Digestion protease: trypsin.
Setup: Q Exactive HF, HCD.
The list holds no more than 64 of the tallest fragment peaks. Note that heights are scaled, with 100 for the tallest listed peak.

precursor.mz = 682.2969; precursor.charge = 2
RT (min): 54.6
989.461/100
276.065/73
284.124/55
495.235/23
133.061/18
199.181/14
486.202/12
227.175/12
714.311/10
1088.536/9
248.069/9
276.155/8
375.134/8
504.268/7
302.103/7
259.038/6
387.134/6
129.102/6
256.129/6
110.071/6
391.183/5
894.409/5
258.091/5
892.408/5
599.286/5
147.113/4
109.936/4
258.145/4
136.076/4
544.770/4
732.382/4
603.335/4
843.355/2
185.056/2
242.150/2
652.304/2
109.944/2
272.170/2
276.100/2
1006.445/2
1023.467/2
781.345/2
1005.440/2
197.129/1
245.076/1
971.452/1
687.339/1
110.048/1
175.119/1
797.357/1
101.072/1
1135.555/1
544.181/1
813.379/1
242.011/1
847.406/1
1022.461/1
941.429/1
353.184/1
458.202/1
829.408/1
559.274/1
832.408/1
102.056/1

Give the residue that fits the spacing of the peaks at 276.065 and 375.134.
Difference 99.069, in line with valine (V) (residue mass 99.068).

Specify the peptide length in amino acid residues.
The peptide is 11 residues long.

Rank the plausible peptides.
  DC[Carbamidomethyl]VPC[Carbamidomethyl]EVIDEK (prob. 0.99)

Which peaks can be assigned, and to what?
147.11,y1+
276.16,y2+
391.18,y3+
504.27,y4+
603.34,y5+
732.38,y6+
892.41,y7+
989.46,y8+
495.24,y8++
1088.54,y9+
544.77,y9++
276.07,b2+
375.13,b3+
129.10,y1-H2O+
258.15,y2-H2O+
971.45,y8-H2O+
248.07,a2+
197.13,internal VP
245.08,internal DE
258.09,internal PC[Carbamidomethyl]
387.13,internal PC[Carbamidomethyl]E
486.20,internal VPC[Carbamidomethyl]E
599.29,internal PC[Carbamidomethyl]EVI
714.31,internal PC[Carbamidomethyl]EVID
102.06,imm(E)

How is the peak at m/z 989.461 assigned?
m/z 989.461 is due to y8+, that is, the last 8 residues (PCEVIDEK), charge 1+.

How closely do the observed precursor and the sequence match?
The computed m/z is 682.2971; the error is therefore -0.2 ppm.